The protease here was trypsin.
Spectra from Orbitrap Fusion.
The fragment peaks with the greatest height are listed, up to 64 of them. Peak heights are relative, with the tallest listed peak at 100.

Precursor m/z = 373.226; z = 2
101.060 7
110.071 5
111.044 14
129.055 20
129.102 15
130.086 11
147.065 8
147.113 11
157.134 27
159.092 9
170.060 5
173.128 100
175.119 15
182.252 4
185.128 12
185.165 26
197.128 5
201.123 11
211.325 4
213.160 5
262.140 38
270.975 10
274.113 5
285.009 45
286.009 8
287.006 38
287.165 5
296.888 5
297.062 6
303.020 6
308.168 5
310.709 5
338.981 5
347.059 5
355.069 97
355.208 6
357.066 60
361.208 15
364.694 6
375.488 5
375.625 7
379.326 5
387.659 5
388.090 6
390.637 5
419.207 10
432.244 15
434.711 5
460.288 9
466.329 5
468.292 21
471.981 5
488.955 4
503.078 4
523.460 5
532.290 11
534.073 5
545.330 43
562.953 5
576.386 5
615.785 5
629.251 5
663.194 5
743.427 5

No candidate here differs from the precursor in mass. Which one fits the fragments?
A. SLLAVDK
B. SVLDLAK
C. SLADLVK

Choose A, SLLAVDK.

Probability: 98%
Fragment ions:
ion	m/z
a2	173.128
y5	545.330
y2	262.140
y3	361.208
y4	432.244
y1-H2O	129.102
b2	201.123
y1	147.113
y1-NH3	130.086